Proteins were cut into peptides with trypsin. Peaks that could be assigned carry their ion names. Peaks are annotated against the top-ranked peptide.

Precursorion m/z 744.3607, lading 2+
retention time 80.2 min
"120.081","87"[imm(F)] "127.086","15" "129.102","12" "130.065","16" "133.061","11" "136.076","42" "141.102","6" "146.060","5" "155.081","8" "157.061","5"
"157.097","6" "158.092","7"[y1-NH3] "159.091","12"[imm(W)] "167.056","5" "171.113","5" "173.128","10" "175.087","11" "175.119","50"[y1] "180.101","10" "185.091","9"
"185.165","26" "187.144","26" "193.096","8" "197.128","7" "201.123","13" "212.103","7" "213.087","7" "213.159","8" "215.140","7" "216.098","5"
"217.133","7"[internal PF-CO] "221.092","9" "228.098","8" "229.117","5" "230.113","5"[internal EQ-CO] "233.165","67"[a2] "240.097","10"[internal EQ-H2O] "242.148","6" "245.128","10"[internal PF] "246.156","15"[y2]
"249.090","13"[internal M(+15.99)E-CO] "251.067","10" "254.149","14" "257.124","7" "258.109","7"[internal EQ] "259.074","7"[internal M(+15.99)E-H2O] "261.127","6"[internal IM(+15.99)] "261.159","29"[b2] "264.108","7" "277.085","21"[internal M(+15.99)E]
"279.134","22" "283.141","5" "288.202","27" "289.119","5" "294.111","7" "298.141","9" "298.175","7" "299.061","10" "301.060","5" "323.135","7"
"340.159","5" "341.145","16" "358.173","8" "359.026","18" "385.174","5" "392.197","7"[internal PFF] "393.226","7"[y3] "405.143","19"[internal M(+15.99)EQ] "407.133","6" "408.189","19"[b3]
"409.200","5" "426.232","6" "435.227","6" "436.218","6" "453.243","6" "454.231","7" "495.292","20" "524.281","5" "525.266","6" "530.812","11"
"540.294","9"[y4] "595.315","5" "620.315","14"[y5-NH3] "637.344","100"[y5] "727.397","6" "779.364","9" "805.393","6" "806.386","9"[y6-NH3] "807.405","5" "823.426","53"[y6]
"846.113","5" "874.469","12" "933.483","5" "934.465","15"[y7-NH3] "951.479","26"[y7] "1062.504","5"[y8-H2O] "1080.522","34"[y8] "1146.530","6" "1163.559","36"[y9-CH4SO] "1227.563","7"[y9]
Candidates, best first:
- FIM(+15.99)EQWPFFAR [0.99]
Mods: oxidation on M3
Molecular formula: C73H98N16O16S
Theoretical neutral mass: 1486.7067 Da
Error: +0.1 ppm
Explained intensity: 52%
Bond coverage: 9 of 10
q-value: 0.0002
Protein match: Uncharacterized protein (PTSG_00774, F2TXF6)
Location: 92-102
Taxon: Salpingoeca rosetta
Observed mass: 1486.707 Da
Residues the ladder does not order: F1-I2